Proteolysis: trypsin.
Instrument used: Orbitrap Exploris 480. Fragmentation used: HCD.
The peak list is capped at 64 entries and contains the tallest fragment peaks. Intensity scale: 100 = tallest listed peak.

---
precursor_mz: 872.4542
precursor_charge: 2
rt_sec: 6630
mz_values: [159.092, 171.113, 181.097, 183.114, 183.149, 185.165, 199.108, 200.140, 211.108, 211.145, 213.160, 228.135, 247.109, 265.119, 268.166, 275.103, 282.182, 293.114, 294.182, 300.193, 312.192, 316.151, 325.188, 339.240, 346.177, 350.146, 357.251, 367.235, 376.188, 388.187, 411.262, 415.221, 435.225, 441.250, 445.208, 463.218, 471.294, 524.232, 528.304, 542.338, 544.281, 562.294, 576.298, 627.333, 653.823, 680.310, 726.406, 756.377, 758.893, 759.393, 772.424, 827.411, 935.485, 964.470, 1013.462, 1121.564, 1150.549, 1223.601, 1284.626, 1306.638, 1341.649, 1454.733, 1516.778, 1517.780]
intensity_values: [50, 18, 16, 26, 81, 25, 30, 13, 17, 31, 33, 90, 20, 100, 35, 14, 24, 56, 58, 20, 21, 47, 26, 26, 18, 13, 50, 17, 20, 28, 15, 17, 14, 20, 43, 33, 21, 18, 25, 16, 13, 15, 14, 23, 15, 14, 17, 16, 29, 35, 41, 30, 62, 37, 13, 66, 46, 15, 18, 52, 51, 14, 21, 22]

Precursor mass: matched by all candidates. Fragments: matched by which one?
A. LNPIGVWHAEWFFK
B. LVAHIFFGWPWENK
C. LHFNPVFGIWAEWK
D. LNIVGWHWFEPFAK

The answer is A.

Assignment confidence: very strong
Explained peaks:
| m/z | ion |
|---|---|
| 159.092 | imm W |
| 200.140 | a2 |
| 211.108 | b2-NH3 |
| 228.135 | b2 |
| 268.166 | internal PIG |
| 294.182 | y2 |
| 325.188 | b3 |
| 367.235 | internal PIGV |
| 441.250 | y3 |
| 627.333 | y4 |
| 653.823 | y10^2 |
| 756.377 | y5 |
| 758.893 | y12^2 |
| 759.393 | y12^2 M+1 |
| 827.411 | y6 |
| 964.470 | y7 |
| 1150.549 | y8 |
| 1306.638 | y10 |
| 1516.778 | y12 |
| 1517.780 | y12 M+1 |